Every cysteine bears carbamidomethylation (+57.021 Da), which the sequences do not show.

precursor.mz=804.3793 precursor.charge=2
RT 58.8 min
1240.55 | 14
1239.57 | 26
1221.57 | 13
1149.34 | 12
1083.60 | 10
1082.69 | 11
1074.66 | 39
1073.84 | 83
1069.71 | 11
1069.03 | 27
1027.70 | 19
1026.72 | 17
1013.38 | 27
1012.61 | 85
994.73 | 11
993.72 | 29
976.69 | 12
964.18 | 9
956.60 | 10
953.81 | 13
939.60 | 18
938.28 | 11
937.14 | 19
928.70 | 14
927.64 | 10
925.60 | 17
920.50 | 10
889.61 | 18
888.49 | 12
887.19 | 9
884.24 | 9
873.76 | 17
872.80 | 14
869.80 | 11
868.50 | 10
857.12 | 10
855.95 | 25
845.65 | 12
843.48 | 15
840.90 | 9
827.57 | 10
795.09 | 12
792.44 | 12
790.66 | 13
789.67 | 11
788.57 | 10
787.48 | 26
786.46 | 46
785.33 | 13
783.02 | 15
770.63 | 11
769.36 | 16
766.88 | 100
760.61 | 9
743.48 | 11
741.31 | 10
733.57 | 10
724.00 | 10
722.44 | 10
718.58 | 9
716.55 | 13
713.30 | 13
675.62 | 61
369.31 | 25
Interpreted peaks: 369.31 [y3 +PPR]; 792.44 [y6 +EFF]; 939.60 [y7 +F]; 1026.72 [y8 +S]; 1239.57 [b10]; 1221.57 [b10-H2O]; 1240.55 [b10 iso1]
Sequence: GETFFSFEFFPPR
Posterior probability: 90%
Other candidates: n/a
Modifications: none
Formula: C80H102N16O20
Precursor mass error: -1.0 ppm
Bonds covered: 4 of 12
Protein's organism: Chlamydomonas reinhardtii
Measured neutral mass: 1606.744 Da

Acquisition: Species sampled: Chlamydomonas reinhardtii. Sample conditions: run type: fraction series; material: whole cells; fraction: 50. Digested with trypsin. The method of fragmentation was CID. Fragments were measured at unit resolution, so match them within 0.5 m/z.